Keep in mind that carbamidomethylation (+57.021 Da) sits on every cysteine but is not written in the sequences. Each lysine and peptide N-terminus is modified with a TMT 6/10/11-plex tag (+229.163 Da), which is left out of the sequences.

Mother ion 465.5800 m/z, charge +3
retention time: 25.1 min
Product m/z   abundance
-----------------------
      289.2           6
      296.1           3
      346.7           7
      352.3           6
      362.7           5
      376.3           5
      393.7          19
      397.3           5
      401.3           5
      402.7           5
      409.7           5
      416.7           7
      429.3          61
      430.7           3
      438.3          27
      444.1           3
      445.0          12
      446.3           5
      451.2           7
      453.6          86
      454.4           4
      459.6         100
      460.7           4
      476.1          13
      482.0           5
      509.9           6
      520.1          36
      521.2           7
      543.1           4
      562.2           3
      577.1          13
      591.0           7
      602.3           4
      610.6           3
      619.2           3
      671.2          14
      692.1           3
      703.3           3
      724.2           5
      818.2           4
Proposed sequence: SVSVTTAGQCR (secure, 99%)
Molecular formula: C53[13C]4H100N17[15N]O20S; Matched intensity: 57%; Backbone bonds with an ion: 4 of 10; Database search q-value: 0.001; Source protein: Huntingtin-interacting protein 1 (Hip1, Q8VD75); Position in protein: 211-221; Measured neutral mass: 1393.718 Da; Residues the ladder does not order: S1-V4, G8-R11
Ions assigned: y5++ at 296.1; y6++ at 346.7; b6-H2O++ at 393.7; y7++ at 397.3; b7-H2O++ at 429.3; b7++ at 438.3; y3-H2O at 445.0; p-H2O+++ at 459.6; y4 at 520.1; y4 isotope at 521.2; y5 at 591.0; b4 at 602.3; y6 at 692.1; b5 at 703.3

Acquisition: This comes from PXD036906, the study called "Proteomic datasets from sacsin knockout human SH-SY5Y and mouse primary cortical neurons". Sample: Mus musculus. Proteolysis was carried out with trypsin. For these spectra the fragmentation method was CID. Fragment masses are of low resolution, good to about 0.5 m/z.